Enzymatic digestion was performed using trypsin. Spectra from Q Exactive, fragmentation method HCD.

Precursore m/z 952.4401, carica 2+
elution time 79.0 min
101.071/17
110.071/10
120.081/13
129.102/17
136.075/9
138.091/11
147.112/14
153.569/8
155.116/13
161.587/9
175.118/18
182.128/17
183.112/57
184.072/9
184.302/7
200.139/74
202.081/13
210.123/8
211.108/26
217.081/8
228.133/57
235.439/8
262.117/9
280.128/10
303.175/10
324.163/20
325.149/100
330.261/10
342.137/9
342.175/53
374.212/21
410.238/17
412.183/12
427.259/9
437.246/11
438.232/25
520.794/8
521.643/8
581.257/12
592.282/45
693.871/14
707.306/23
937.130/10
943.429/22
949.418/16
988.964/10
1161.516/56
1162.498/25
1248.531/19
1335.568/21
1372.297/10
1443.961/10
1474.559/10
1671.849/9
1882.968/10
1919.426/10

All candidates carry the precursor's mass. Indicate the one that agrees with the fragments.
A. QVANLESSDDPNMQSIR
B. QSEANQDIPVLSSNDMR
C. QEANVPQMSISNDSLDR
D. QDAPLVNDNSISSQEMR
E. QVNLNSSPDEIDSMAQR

QVNLNSSPDEIDSMAQR, choice E.

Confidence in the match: 0.99
Assignments: 101.071: a1, 175.118: y1, 200.139: a2, 202.081: int NS, 210.123: b2-H2O, 211.108: b2-NH3, 228.133: b2, 303.175: y2, 324.163: b3-H2O, 325.149: b3-NH3, 342.175: b3, 374.212: y3, 437.246: b4-H2O, 438.232: b4-NH3, 581.257: y10^2, 592.282: y5, 707.306: y6, 943.429: p-H2O^2, 949.418: y8, 1161.516: y10, 1248.531: y11, 1335.568: y12